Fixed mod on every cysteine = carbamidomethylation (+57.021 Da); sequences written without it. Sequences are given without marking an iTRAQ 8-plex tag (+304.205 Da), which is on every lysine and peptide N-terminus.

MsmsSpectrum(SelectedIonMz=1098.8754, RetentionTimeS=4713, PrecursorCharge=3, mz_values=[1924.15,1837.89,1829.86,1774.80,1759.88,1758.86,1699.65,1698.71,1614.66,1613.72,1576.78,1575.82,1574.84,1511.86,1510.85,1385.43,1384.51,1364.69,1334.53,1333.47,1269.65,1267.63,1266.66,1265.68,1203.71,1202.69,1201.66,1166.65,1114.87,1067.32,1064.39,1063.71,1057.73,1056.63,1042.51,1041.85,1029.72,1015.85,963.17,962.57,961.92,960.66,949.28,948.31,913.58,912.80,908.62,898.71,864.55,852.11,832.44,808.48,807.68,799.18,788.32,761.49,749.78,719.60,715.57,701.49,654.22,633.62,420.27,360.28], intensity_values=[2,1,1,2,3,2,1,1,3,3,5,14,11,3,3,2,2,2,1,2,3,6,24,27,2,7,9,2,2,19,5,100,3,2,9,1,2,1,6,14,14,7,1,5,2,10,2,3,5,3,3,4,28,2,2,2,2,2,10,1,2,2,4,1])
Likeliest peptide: DISVLQCH[Oxidation]GDCDPLVPLM[Oxidation]FGSLTVER
Estimated probability: 25%
Next best: DISVLQCH[Oxidation]GDCDPLVP[Oxidation]LMFGSLTVER (5%)
The doubt is over which residue is modified.
Observed mass: 3293.604 Da
Peak identities, taking the likeliest candidate: b1 at 420.27, b4 at 719.60, b5 at 832.44, y8 at 908.62, b6 at 960.66, b16 2+ at 1063.71, y11 at 1265.68, y11 M+1 at 1266.66, y12 at 1364.69, y14 at 1574.84

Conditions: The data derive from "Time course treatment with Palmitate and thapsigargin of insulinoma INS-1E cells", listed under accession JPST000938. Organism of origin: Rattus rattus. Conditions of this sample: material: INS-1E insulinoma cells; strain: INS-1E. Protein cleavage by trypsin. The instrument in this experiment was LTQ Orbitrap Velos; ions were fragmented by CID. Low-resolution MS/MS; allow 0.5 m/z on fragment masses.